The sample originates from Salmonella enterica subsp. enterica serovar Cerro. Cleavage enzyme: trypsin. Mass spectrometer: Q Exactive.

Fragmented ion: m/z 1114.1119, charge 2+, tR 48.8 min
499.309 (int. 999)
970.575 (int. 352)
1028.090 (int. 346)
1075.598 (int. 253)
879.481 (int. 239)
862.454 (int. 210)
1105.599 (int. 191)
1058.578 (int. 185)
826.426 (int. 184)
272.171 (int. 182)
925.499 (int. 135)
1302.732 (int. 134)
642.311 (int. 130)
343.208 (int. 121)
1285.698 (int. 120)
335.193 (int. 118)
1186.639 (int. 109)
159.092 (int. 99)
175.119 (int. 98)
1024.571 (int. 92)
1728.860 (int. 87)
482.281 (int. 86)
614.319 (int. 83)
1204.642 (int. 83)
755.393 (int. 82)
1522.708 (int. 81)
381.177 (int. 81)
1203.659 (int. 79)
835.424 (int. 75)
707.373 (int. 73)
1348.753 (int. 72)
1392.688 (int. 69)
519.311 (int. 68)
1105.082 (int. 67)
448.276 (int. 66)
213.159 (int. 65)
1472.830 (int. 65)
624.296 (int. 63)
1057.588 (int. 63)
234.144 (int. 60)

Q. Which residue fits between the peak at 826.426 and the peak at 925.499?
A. Difference 99.073, in line with valine (V) (residue mass 99.068).

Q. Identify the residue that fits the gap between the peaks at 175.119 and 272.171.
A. With a residue mass of 97.053, proline (P) matches the gap of 97.052.

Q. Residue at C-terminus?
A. Arginine (R).

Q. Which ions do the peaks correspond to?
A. {"175.119": "y1 +R", "272.171": "y2 +P", "499.309": "y4 +AR", "879.481": "y8", "1075.598": "y10 +PV", "1203.659": "y11 +Q", "1302.732": "y12 +V", "1472.830": "y14 +AV", "970.575": "y19^2", "1028.090": "y20^2 +D", "642.311": "b7", "755.393": "b8 +L", "826.426": "b9 +A", "925.499": "b10 +V", "1024.571": "b11 +V", "1348.753": "b14 +QPV", "482.281": "y4-NH3", "862.454": "y8-NH3", "1057.588": "y10-H2O", "1058.578": "y10-NH3", "1186.639": "y11-NH3", "1285.698": "y12-NH3", "624.296": "b7-H2O", "1105.599": "precursor-NH3^2", "381.177": "internal-PPAD"}

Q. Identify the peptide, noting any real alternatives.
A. GDDIAGLLAVVQPVPPADARPR
Confidence in the match: secure